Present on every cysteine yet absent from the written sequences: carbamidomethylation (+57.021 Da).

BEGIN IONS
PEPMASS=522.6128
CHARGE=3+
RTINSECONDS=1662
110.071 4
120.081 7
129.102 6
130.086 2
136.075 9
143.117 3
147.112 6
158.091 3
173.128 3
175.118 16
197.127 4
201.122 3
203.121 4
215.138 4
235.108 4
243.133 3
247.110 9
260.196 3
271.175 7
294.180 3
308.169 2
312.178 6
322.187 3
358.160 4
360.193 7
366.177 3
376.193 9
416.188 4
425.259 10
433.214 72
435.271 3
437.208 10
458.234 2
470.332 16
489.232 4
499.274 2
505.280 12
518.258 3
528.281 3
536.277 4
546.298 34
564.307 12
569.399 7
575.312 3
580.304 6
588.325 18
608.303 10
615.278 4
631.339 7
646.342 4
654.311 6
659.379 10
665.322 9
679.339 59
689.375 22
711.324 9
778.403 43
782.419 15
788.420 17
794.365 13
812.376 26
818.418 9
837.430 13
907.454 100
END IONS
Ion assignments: 175.118 = y1 +R | 376.193 = y4 +GGS | 433.214 = y5 +G | 546.298 = y6 +I | 659.379 = y7 +I | 788.420 = y8 +E | 243.133 = b2 +LE | 358.160 = b3 +D | 608.303 = b5 +LH | 679.339 = b6 +A | 778.403 = b7 +V | 907.454 = b8 +E | 158.091 = y1-17 | 416.188 = y5-17 | 215.138 = a2 | 580.304 = a5 | 308.169 = int HAV | 322.187 = int LHA | 366.177 = int DLH | 110.071 = immonium H
Proposed peptide: LEDLHAVEIIGGGSR (0.99)
Monoisotopic mass: 1564.8209 Da | Precursor error: -2.8 ppm | Bond coverage: 10 of 14 | Protein: Uncharacterized protein (PPAR00522_LOCUS10705, A0A7S0YJX5) | Residues whose order the peaks leave open: L1-E2, L4-H5, G12-S14

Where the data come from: The sample material stems from Polytomella sp. SAG 198.80. Experimental condition: strain: SAG 198.80; material: cells; medium: HBP medium with butyrate (1 gC/L); time: exponential growth phase. enzyme=trypsin. The spectra were recorded on Q Exactive HF.